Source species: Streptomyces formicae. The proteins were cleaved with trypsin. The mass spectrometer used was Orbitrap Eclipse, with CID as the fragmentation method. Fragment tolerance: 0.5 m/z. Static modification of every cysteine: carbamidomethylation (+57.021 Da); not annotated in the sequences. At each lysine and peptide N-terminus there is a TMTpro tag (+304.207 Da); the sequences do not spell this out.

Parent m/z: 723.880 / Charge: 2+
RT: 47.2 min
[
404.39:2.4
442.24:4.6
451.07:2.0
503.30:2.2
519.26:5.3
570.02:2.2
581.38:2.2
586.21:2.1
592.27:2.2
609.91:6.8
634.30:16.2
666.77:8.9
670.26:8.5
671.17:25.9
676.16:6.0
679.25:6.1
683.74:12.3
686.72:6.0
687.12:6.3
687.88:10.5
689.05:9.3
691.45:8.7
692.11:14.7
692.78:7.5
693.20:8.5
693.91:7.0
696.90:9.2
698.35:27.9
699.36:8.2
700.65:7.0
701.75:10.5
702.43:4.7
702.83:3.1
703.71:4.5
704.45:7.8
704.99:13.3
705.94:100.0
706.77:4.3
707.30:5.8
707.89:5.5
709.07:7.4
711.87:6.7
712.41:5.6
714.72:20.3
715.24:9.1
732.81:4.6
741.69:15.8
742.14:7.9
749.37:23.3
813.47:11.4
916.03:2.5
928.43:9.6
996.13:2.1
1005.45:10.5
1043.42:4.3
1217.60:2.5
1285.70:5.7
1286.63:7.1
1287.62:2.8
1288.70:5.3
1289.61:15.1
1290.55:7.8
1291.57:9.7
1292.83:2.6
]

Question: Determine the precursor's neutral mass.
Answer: The m/z less the proton mass (1.00728), all multiplied by 2, is 1445.745 Da.

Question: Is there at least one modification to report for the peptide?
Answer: Modifications to report: none.

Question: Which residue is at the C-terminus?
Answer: Residue: arginine (R).

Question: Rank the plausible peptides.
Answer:
  VDDDQGAPIGR (secure)

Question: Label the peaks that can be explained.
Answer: b1 at 404.39, y4 at 442.24, b2 at 519.26, b3 at 634.30, y7 at 698.35, y7 isotope at 699.36, precursor-H2O++ at 714.72, b4 at 749.37, y8 at 813.47, y9 at 928.43, b7 at 1005.45, y10 at 1043.42

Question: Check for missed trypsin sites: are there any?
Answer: None.

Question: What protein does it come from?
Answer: Uncharacterized protein (KY5_4616, A0A291QDT5), residues 126 to 136.

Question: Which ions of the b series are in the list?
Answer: b1, b2, b3, b4 and b7.